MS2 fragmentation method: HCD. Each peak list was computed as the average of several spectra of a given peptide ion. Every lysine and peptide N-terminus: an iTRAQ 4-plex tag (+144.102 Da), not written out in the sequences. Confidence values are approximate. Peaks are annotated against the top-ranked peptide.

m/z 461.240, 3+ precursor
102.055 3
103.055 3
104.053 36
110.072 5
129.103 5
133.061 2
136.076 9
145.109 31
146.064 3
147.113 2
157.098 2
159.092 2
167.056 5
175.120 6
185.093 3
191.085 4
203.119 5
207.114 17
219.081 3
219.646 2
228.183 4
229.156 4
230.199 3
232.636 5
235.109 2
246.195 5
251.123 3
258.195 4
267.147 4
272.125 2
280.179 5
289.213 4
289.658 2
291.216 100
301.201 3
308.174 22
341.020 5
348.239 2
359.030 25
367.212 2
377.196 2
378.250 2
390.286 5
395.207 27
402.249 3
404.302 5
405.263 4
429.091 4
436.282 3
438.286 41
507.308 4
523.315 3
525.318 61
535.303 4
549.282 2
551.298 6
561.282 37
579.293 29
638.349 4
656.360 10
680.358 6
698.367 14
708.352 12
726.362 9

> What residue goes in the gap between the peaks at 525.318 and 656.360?
The gap is 131.042, which matches methionine (M), residue mass 131.040.

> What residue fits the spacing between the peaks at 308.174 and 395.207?
With a residue mass of 87.032, serine (S) matches the gap of 87.033.

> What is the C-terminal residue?
K = lysine.

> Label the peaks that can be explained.
y(1) +K at 291.216, y(2) +F at 438.286, y(2)^2+ at 219.646, y(3) +S at 525.318, y(4) +M at 656.360, b(1) +Y at 308.174, b(2) +S at 395.207, b(4) +PS at 579.293, b(5) +F at 726.362, y(3)-18 at 507.308, y(4)-18 at 638.349, b(2)-18 at 377.196, b(4)-18 at 561.282, b(5)-18 at 708.352, a(1) at 280.179, a(2) at 367.212, a(4) at 551.298, a(5) at 698.367, int(SP-28) at 157.098, int(SP) at 185.093, int(MS-28) at 191.085, int(SF-28) at 207.114, int(MS) at 219.081, int(SF) at 235.109, int(SPS) at 272.125, Imm-M at 104.053, Imm-Y at 136.076, tag ion at 145.109

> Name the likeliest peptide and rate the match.
YSPSFMSFK 99%

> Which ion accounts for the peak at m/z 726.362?
m/z 726.362 is assigned as b(5), that is, the first 5 residues (YSPSF), charge 1+.

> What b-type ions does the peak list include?
b1, b2, b4 and b5.

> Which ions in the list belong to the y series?
y1, y2, y3 and y4.